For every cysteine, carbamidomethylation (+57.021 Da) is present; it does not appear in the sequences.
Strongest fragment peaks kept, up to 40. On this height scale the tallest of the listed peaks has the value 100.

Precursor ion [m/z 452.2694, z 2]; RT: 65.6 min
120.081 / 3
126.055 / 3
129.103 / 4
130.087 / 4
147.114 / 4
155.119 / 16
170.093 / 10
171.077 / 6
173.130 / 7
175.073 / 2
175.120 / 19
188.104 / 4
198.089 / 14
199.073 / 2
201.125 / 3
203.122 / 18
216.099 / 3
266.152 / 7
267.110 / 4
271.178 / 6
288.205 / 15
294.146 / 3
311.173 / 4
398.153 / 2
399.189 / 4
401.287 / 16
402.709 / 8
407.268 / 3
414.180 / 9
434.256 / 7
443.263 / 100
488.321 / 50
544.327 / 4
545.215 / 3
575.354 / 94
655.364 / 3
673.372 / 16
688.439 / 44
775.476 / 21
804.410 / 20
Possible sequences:
1) QSLSSILR	99%
Modifications: none | Molecular formula: C38H70N12O13 | Monoisotopic mass: 902.5185 Da | Error: +6.3 ppm | Protein's organism: Homo sapiens | Measured neutral mass: 902.524 Da | Order not fixed by the main ion series: none
Labelled peaks: 175.120 = y1+, 288.205 = y2+, 401.287 = y3+, 488.321 = y4+, 575.354 = y5+, 688.439 = y6+, 775.476 = y7+, 216.099 = b2+, 271.178 = y2-NH3+, 198.089 = b2-H2O+, 199.073 = b2-NH3+, 311.173 = b3-H2O+, 399.189 = b4-NH3+, 188.104 = a2+, 443.263 = parent-H2O++, 173.130 = int. SL-CO, 175.073 = int. SS, 201.125 = int. SL

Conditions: Taxon: Homo sapiens. The peptides result from digestion with trypsin. Acquired with HCD fragmentation.